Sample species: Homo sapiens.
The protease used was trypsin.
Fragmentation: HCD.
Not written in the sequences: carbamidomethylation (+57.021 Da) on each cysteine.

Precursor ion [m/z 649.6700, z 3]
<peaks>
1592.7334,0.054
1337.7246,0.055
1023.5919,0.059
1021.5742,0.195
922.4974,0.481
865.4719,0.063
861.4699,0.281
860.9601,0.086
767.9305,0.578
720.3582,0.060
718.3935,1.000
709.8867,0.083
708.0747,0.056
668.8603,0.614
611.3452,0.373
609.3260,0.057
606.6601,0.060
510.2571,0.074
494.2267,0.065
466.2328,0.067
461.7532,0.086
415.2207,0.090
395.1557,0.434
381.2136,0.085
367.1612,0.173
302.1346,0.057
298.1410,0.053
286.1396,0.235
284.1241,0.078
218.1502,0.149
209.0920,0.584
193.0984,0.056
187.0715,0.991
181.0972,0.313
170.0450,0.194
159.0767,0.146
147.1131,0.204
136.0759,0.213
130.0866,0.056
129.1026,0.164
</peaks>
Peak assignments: 147.1131: y1 | 218.1502: y2 | 381.2136: y3 | 510.2571: y4 | 609.3260: y5 | 865.4719: y7 | 922.4974: y8 | 461.7532: y8^2 | 1021.5742: y9 | 611.3452: y11^2 | 668.8603: y12^2 | 718.3935: y13^2 | 767.9305: y14^2 | 860.9601: y16^2 | 606.6601: y17^3 | 284.1241: b3 | 129.1026: y1-H2O | 130.0866: y1-NH3 | 720.3582: y6-NH3 | 709.8867: y13-NH3^2 | 209.0920: b2-H2O | 395.1557: b4-H2O | 494.2267: b5-H2O | 159.0767: int(GE-CO) | 187.0715: int(GE) | 286.1396: int(GEV) | 302.1346: int(VDS) | 415.2207: int(VDSL) | 136.0759: immonium Y
Candidate: EPGEVVDSLVGKQVEYAK
Certainty: high, 90%
Alternative assignments: none found
Theoretical neutral mass: 1945.9997 Da; Protein match: Spindlin-1 (SPIN1, Q9Y657); Location: 205-222; Taxon: Homo sapiens; Observed mass: 1945.988 Da; Order not shown by the fragments: S8-L9, K12-Q13